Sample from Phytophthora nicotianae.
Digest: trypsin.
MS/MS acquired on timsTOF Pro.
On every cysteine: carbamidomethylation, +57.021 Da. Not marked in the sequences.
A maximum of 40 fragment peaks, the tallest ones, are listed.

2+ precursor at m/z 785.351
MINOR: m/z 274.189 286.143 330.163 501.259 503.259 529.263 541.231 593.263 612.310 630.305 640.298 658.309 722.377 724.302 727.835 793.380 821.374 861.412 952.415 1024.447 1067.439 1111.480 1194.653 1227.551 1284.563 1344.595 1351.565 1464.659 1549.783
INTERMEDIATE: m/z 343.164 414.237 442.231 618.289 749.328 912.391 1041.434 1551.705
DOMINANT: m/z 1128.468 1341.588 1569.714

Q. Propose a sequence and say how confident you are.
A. DLGGVSEYMDGGDVR
Assignment confidence: near certain, 99%

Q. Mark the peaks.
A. y2 (274.19) | b3 (286.14) | b4 (343.16) | a5 (414.24) | b5 (442.23) | y5 (503.26) | b6 (529.26) | y6 (618.29) | b7-18 (640.30) | b7 (658.31) | y14(2+) (727.84) | y7 (749.33) | a8 (793.38) | b8 (821.37) | y8 (912.39) | b9 (952.42) | y9 (1041.43) | b10 (1067.44) | y10 (1128.47) | y11 (1227.55) | y12 (1284.56) | y13 (1341.59)

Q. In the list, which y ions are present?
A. y2, y5, y6, y7, y8, y9, y10, y11, y12, y13 and y14.

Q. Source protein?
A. Serine/threonine-protein kinase drkC (AM587_10014057, A0A0W8C7H9), residues 156 to 170; it is shared, with other genes numbering 1.

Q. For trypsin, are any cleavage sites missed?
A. It has none.

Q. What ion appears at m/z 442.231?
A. Peak m/z 442.231 -> b5: the first 5 residues (DLGGV), charge 1+.